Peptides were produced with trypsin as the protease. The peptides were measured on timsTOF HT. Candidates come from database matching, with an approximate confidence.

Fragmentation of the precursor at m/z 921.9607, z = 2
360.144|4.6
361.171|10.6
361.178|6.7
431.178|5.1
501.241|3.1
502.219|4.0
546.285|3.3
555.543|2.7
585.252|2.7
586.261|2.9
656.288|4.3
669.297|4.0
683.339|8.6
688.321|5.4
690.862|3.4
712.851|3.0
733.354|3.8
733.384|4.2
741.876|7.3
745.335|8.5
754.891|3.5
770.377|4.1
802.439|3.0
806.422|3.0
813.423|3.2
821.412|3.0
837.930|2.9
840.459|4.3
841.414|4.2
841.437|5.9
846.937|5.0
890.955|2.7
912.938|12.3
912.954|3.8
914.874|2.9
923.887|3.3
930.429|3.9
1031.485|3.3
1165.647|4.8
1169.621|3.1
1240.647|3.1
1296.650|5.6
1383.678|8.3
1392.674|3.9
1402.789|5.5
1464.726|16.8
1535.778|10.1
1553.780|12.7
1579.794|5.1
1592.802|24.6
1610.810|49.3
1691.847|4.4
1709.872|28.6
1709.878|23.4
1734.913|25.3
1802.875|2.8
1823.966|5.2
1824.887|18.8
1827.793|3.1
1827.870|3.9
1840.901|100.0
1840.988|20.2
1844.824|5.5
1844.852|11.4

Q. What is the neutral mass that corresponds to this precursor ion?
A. The neutral mass is 1841.907 Da, from (m/z − 1.00728) × 2.

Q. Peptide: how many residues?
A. 19 amino acid residues.

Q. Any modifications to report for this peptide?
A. No, none.

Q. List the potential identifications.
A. TEEAATAATLHSLSVAGVD 99%

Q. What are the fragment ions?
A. 360.144 b(3), 361.171 y(4), 431.178 b(4), 502.219 b(5), 585.252 b(6)-H2O, 656.288 b(7)-H2O, 683.339 b(14)-H2O^2, 733.384 y(16)-H2O^2, 741.876 b(15)^2, 745.335 b(8), 912.954 prec-H2O^2, 1169.621 y(12), 1240.647 y(13), 1296.650 b(13), 1383.678 b(14), 1464.726 b(15)-H2O, 1535.778 b(16)-H2O, 1553.780 b(16), 1592.802 b(17)-H2O, 1610.810 b(17), 1691.847 b(18)-H2O, 1709.872 b(18)